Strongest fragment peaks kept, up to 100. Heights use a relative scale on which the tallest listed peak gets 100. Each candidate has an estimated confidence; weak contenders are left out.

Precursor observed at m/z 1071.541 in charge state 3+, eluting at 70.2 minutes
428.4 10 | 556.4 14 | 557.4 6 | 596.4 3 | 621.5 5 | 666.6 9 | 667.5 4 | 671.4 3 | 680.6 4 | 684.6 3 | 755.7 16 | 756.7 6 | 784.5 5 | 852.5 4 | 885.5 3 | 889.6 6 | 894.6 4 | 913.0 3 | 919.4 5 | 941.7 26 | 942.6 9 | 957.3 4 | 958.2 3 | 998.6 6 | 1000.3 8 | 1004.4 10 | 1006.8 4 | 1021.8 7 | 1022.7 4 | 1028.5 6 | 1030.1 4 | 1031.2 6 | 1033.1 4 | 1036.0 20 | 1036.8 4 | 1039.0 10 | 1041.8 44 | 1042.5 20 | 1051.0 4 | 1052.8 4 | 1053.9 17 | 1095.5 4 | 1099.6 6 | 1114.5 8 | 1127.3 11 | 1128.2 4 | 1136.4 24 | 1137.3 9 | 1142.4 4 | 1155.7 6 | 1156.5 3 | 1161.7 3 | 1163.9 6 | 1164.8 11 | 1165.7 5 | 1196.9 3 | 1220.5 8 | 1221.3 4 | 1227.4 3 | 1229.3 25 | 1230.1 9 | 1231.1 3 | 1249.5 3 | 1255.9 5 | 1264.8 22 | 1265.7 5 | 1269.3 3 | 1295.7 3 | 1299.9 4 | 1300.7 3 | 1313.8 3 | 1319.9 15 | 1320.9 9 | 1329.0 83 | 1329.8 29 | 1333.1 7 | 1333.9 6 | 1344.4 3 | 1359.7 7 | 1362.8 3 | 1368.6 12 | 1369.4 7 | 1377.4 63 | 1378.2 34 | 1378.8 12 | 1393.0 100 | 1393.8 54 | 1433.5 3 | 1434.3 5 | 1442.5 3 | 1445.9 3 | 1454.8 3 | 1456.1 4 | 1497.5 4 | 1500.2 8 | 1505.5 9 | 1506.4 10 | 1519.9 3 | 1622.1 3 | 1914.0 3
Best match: TLMIPGPQ[Deamidated]LKPWEEYEETQGEAQKPQLA
Est. probability: 40%
Could also be: TLMIPGPQLKPWEEYEETQGEAQKPQLA with an M+1 precursor (prob. 30%); TLMIPGPQLKPWEEYEETQ[Deamidated]GEAQKPQLA (prob. 5%); TLMIPGPQLKPWEEYEETQGEAQ[Deamidated]KPQLA (prob. 5%)
Measured neutral mass: 3211.601 Da
Peak assignments (top candidate): 428.4 = y4; 684.6 = y6; 755.7 = y7; 941.7 = y9; 1299.9 = y12; 1377.4 = y24^2; 1434.3 = y25^2; 1622.1 = b14; 1914.0 = b16; 1393.0 = b24^2; 1004.4 = b26^3; 1041.8 = b27^3; 666.6 = y6-H2O; 556.4 = b5 or y5; 1329.0 = b23^2 or y23^2; 756.7 = y7 isotope; 942.6 = y9 isotope

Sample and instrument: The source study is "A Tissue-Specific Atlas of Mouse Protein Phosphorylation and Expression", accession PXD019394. Taxonomy: Mus musculus. Conditions of this sample: run type: fraction series; material: brain; extract: whole proteome, in-gel tryptic digest; fraction: 10. The digest was prepared with trypsin. Run on LTQ Orbitrap, fragmented with CID. Fragments were measured at unit resolution, so match them within 0.5 m/z.